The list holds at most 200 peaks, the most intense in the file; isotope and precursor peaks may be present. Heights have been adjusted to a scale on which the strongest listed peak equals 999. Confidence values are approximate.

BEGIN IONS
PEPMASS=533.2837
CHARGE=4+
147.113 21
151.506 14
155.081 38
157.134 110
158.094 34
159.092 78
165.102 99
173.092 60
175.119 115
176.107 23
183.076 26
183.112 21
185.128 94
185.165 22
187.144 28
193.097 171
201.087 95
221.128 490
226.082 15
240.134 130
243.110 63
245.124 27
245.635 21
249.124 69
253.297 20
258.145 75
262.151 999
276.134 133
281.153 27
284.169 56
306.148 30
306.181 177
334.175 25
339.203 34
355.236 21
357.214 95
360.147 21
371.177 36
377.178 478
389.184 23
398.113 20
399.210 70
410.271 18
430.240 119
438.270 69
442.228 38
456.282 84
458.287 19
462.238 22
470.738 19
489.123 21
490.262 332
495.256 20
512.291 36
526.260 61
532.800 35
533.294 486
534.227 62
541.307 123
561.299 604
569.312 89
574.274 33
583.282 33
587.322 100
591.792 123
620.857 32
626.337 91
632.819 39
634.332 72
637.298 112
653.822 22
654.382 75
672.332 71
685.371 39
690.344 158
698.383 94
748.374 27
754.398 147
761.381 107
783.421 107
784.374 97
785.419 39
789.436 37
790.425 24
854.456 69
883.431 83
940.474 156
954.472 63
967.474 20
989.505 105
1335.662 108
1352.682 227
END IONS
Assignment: EKVVMPTKDVIEAEAIDSR
Chance of being right: 99%
Could also be: -
Modifications: none; Calculated monoisotopic mass: 2129.1038 Da; Precursor mass error: +0.9 ppm; Bond coverage: 13 of 18; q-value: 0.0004; From protein: Thypedin (NEMVEDRAFT_v1g238389, A7RHW3); Location: 144-162; Taxon: Nematostella vectensis; Residues the ladder does not order: E1-K2, P6-T7, K8-I11
Assignments:
* 175.12 = y1+
* 262.15 = y2+
* 377.18 = y3+
* 490.26 = y4+
* 245.64 = y4++
* 561.30 = y5+
* 281.15 = y5++
* 690.34 = y6+
* 761.38 = y7+
* 258.15 = b2+
* 357.21 = b3+
* 456.28 = b4+
* 587.32 = b5+
* 785.42 = b7+
* 620.86 = b11++
* 685.37 = b12++
* 158.09 = y1-NH3+
* 245.12 = y2-NH3+
* 360.15 = y3-NH3+
* 672.33 = y6-H2O+
* 240.13 = b2-H2O+
* 339.20 = b3-H2O+
* 438.27 = b4-H2O+
* 569.31 = b5-H2O+
* 334.18 = b6-NH3++
* 157.13 = internal AI-CO
* 173.09 = internal EA-CO
* 183.08 = internal EA-H2O
* 185.13 = internal AI
* 201.09 = internal EA
* 442.23 = internal PTKD
* 654.38 = internal PTKDVI

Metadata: Taxonomy: Nematostella vectensis. Proteins were cut into peptides with trypsin. Instrument used: Q Exactive. Fragment m/z values are singly charged equivalents where a charge could be assigned, and as recorded otherwise.